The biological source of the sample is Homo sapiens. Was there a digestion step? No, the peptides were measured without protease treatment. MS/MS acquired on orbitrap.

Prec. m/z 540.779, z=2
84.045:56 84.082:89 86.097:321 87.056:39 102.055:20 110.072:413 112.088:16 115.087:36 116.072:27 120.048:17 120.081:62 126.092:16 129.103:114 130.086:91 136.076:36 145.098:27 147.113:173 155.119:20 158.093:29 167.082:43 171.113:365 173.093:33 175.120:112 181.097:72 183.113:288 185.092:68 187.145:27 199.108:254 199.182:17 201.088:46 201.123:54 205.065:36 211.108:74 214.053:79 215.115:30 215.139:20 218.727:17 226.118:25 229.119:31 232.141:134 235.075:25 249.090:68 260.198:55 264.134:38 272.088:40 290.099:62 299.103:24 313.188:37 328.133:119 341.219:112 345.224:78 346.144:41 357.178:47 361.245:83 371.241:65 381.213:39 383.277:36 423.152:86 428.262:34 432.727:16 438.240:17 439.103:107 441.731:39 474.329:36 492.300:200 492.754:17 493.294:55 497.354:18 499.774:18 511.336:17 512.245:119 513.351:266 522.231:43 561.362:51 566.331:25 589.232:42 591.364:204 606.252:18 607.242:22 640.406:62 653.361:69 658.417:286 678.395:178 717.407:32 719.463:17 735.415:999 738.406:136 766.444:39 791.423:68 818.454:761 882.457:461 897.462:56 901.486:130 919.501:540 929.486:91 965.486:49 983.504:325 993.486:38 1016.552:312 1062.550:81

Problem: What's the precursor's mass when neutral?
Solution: 1079.543 Da, from (m/z − 1.00728) × 2.

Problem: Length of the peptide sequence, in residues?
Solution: 10 amino acid residues.

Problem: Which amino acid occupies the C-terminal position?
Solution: That is arginine (R).

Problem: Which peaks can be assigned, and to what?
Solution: y1 +R (175.120), y2 +G (232.141), y3 +I (345.224), y4 +F (492.300), y5 +V (591.364), y6 +S (678.395), y7 +G (735.415), y8 +M(ox) (882.457), y8²⁺ (441.731), y9 +T (983.504), b2 +PT (199.108), b3 +M(ox) (346.144), y1-NH3 (158.093), y2-NH3 (215.115), y7-H2O (717.407), y8-CH4SO (818.454), y8-H2O²⁺ (432.727), y9-CH4SO (919.501), y9-H2O (965.486), b2-H2O (181.097), b3-H2O (328.133), a2 (171.113), Imm-L/I (86.097), Imm-R-NH3 (112.088), Imm-F (120.081)

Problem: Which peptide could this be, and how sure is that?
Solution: PTM(ox)GSVFIGR (99%)

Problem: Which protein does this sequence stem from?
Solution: Caspase-1 (CASP1, P29466), residues 343 to 352.

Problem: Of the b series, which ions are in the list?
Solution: b2 and b3.